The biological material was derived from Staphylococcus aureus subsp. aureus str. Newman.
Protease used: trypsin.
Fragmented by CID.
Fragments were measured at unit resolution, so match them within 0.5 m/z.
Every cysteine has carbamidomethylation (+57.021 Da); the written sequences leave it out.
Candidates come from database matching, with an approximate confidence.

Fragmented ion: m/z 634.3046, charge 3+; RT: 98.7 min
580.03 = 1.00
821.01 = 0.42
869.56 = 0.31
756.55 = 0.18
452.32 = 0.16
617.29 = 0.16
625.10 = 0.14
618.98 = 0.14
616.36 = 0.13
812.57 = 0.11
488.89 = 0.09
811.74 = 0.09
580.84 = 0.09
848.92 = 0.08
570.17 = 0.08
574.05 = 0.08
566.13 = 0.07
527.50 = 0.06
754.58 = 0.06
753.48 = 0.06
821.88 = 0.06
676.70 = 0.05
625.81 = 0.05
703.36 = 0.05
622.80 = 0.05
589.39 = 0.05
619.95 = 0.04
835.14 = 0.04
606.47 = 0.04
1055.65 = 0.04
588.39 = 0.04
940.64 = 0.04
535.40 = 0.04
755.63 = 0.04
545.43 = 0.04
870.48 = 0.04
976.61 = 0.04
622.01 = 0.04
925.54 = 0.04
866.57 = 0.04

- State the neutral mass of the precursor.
  Evaluating 3 × (m/z − 1.00728) gives 1899.892 Da.

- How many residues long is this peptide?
  Peptide length = 15 residues.

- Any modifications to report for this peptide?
  Yes, it has a heavy SILAC label on K11 and a heavy SILAC label on R15.

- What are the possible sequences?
  YPECDFISWDK[Label:13C(6)15N(2)]PIGR[Label:13C(6)15N(4)]
Certainty: almost certain, 99%
Alternative assignments: none in contention

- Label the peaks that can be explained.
  452.32 → y_4
488.89 → y_8²⁺
545.43 → y_9²⁺
580.03 → y_14³⁺
588.39 → y_5
618.98 → y_10²⁺
703.36 → y_6
756.55 → y_12²⁺
821.01 → y_13²⁺
869.56 → y_14²⁺
925.54 → b_7
976.61 → y_8

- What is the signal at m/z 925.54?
  The m/z 925.54 peak is b_7, meaning the first 7 residues (YPECDFI), charge 1+.